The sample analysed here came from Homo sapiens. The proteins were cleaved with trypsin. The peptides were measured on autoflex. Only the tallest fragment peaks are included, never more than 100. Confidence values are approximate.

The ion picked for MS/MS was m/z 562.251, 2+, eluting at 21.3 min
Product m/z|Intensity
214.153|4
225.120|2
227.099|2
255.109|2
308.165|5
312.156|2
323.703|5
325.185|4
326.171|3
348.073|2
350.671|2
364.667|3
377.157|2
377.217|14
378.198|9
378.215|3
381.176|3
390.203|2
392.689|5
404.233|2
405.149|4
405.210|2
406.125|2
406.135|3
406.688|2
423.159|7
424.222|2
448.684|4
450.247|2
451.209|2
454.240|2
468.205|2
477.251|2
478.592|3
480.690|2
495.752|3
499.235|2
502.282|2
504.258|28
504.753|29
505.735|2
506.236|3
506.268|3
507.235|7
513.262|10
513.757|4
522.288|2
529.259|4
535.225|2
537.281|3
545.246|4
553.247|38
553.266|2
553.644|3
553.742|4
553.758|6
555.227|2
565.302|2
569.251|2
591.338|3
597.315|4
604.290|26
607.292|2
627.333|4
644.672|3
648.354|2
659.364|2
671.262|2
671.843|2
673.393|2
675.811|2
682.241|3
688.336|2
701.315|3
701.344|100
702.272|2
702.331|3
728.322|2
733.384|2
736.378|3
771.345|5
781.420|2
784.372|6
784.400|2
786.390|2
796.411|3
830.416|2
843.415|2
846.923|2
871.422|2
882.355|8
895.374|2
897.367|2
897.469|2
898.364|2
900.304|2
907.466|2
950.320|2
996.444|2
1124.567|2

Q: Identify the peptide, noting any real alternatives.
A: {"QLT(ph)PPEGSSK": "almost certain"}

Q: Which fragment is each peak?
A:
| m/z | ion |
|---|---|
| 214.153 | a2 |
| 225.120 | b2-NH3 |
| 325.185 | b3-H3PO4 |
| 378.198 | y4 |
| 381.176 | int(PPEG) |
| 392.689 | y8-H3PO4++ |
| 405.149 | b3-H2O |
| 406.135 | b3-NH3 |
| 423.159 | b3 |
| 468.205 | int(PPEGS) |
| 507.235 | y5 |
| 513.262 | precursor-H3PO4++ |
| 553.247 | precursor-H2O++ |
| 553.742 | precursor-NH3++ |
| 604.290 | y6 |
| 701.344 | y7 |
| 784.372 | y8-H3PO4 |
| 882.355 | y8 |
| 897.469 | y9-H3PO4 |